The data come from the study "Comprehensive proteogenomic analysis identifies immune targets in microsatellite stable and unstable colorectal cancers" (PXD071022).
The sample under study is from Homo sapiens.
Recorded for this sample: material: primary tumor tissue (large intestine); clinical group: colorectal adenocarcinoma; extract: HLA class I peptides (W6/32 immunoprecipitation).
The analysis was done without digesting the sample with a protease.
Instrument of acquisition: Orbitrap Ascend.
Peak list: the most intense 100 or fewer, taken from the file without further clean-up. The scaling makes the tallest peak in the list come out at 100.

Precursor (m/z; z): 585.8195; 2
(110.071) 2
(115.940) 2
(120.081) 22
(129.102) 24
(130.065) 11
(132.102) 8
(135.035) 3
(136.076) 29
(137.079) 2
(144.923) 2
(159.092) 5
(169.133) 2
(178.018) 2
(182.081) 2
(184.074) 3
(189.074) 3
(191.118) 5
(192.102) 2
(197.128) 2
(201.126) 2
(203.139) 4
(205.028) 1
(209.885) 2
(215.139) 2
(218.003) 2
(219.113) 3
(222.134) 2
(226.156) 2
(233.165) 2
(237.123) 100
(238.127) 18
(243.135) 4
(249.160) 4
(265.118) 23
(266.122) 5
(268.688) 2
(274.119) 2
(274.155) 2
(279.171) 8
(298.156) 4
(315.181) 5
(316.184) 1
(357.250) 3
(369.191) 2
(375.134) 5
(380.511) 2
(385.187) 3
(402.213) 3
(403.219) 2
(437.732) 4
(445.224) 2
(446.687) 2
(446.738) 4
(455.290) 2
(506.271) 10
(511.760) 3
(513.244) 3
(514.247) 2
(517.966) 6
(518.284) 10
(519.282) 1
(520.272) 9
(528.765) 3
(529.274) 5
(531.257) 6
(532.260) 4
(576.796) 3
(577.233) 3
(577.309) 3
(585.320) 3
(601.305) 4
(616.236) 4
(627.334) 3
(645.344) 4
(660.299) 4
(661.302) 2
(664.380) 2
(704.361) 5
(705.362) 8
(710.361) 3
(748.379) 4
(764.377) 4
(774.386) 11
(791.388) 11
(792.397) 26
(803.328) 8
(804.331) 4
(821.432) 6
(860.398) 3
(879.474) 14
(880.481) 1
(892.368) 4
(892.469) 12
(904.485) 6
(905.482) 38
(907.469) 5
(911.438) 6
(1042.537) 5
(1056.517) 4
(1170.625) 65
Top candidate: KYTNWKAFL
Assignment confidence: 99%
Mods: none
Monoisotopic mass: 1169.6233 Da
Error: +1.0 ppm
Matched intensity: 29%
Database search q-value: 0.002
Protein match: MBT domain-containing protein 1 (MBTD1, Q05BQ5)
Residues: 251-259
Measured neutral mass: 1169.624 Da
Fragment matches: 132.102 [y1] | 279.171 [y2] | 664.380 [y5] | 879.474 [y7] | 1042.537 [y8] | 821.432 [b6] | 892.469 [b7] | 446.738 [b7++] | 520.272 [b8++] | 274.155 [b2-H2O] | 402.213 [b6-H2O++] | 437.732 [b7-H2O++] | 511.760 [b8-NH3++] | 577.309 [p-NH3++] | 1170.625 [p] | 120.081 [F immonium] | 136.076 [Y immonium] | 159.092 [W immonium] | 137.079 [Y immonium iso1] | 880.481 [y7 iso1]